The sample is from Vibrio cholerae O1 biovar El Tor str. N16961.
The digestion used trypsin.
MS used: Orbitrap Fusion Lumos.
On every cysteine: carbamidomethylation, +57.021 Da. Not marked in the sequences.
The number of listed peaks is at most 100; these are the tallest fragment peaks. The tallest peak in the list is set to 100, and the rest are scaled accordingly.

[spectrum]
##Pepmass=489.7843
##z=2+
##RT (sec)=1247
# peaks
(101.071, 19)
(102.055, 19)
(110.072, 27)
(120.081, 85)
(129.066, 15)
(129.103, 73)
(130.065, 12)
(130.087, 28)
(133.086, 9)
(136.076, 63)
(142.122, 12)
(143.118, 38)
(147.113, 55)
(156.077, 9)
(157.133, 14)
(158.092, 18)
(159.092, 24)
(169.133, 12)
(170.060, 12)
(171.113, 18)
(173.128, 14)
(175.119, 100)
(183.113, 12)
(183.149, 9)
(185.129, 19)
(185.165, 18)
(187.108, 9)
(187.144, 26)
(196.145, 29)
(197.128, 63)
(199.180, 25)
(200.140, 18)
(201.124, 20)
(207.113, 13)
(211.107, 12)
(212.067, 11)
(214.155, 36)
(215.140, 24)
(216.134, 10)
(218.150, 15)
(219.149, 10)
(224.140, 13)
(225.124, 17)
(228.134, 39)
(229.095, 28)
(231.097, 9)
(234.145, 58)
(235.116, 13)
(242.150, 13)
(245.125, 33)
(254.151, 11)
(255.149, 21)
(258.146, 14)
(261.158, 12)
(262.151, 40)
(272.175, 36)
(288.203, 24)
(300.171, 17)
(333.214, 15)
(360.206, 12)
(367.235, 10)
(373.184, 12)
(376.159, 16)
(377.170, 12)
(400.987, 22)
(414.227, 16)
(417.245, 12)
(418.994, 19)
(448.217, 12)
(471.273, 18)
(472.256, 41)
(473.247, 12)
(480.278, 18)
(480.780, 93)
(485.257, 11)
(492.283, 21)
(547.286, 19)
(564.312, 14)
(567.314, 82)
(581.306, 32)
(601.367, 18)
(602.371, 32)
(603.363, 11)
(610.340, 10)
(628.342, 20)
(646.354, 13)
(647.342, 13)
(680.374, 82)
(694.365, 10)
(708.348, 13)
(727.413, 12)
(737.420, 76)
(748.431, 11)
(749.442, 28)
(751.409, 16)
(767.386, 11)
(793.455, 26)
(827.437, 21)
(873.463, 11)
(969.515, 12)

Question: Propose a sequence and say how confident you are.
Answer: QLGLSFVSK
How sure: very high

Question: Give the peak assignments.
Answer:
- 147.113: y_1
- 234.145: y_2
- 333.214: y_3
- 480.278: y_4
- 567.314: y_5
- 737.420: y_7
- 242.150: b_2
- 646.354: b_6
- 129.103: y_1-H2O
- 130.087: y_1-NH3
- 216.134: y_2-H2O
- 360.206: y_7-H2O(2+)
- 417.245: y_8-NH3(2+)
- 224.140: b_2-H2O
- 225.124: b_2-NH3
- 628.342: b_6-H2O
- 727.413: b_7-H2O
- 101.071: a_1
- 214.155: a_2
- 480.780: parent-H2O(2+)
- 258.146: int. GLS
- 120.081: immonium F